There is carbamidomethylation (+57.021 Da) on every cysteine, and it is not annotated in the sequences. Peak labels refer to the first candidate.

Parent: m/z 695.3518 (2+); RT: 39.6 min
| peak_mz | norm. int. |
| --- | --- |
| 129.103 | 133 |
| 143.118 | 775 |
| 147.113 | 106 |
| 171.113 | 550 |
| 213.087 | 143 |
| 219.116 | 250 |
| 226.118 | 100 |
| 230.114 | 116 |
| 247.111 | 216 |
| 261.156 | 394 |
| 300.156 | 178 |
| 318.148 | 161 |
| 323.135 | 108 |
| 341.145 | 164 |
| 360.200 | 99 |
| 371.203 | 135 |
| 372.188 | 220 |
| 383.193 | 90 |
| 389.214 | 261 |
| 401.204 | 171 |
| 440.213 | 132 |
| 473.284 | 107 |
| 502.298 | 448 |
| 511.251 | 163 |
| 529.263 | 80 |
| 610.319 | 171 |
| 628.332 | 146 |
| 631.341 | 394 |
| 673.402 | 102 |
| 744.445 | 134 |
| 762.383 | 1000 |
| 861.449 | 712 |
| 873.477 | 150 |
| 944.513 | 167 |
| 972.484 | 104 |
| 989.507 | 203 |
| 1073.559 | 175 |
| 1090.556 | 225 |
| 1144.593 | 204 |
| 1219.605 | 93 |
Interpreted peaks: 147.113 [y1+ +K]; 261.156 [y2+ +N]; 389.214 [y3+ +Q]; 502.298 [y4+ +L]; 631.341 [y5+ +E]; 762.383 [y6+ +M]; 861.449 [y7+ +V]; 989.507 [y8+ +Q]; 1090.556 [y9+ +T]; 1219.605 [y10+ +E]; 171.113 [b2+ +GL]; 300.156 [b3+ +E]; 401.204 [b4+ +T]; 529.263 [b5+ +Q]; 628.332 [b6+ +V]; 129.103 [y1-H2O+]; 371.203 [y3-H2O+]; 372.188 [y3-NH3+]; 972.484 [y8-NH3+]; 383.193 [b4-H2O+]; 511.251 [b5-H2O+]; 610.319 [b6-H2O+]; 143.118 [a2+]; 230.114 [internal-TQ]
Top candidate: GLETQVMELQNK
Confidence: 0.99
Also possible: nothing close
PTMs: none
Chemical formula: C58H100N16O21S
Monoisotopic mass: 1388.6970 Da
Error: -5.7 ppm
Intensity explained: 74%
Organism: Homo sapiens

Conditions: The sample material stems from Homo sapiens. Ions fragmented via HCD.